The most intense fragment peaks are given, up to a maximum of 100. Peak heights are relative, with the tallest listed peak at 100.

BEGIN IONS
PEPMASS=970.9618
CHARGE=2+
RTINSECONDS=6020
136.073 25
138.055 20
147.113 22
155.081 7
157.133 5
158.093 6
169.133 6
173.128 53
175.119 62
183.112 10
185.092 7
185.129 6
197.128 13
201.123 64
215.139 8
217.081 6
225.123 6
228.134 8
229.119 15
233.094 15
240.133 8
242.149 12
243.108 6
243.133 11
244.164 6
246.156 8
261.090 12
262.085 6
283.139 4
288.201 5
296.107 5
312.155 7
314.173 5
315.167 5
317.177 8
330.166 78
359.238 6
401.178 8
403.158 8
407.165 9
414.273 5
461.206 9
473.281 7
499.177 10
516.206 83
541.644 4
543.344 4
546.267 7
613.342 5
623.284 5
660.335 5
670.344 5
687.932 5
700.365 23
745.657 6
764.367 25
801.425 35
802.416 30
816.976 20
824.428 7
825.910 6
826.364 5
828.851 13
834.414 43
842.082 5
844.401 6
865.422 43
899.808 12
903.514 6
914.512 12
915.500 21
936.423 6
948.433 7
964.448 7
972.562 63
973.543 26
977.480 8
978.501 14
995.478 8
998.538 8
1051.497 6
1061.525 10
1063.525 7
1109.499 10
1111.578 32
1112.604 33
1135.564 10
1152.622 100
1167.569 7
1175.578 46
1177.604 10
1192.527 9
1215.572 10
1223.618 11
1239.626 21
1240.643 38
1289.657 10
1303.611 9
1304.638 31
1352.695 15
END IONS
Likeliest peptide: TVEMLQNM[+15.9949]ITSGM[+15.9949]NIAR [99%]
Modified residues: oxidation on M8 and oxidation on M13
Elemental formula: C78H137N23O28S3
Mass error: -3.9 ppm
Backbone bonds with an ion: 10 of 16
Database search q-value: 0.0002
Taxon: Schistosoma mansoni
Precursor neutral mass: 1939.909 Da
Stretches of unproven order: T1-V2, L5-M8, S11-M13
Fragment annotation:
y1 175.119
y2 246.156
y3 359.238
y4 473.281
y7 764.367
y8 865.422
y9 978.501
b2 201.123
b3 330.166
b4 461.206
y1-NH3 158.093
y6-CH4SO 613.342
y8-CH4SO 801.425
y11-CH4SO 1175.578
b2-H2O 183.112
b3-H2O 312.155
b12-H2O 1303.611
a2 173.128

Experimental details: Species: Schistosoma mansoni. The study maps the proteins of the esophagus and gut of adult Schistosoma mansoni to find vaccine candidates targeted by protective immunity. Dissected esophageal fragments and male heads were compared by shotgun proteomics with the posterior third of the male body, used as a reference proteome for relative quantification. Conditions of this sample: material: male posterior third (back end); time: adult, 45 days after mouse infection; sex: male. The digesting enzyme was trypsin.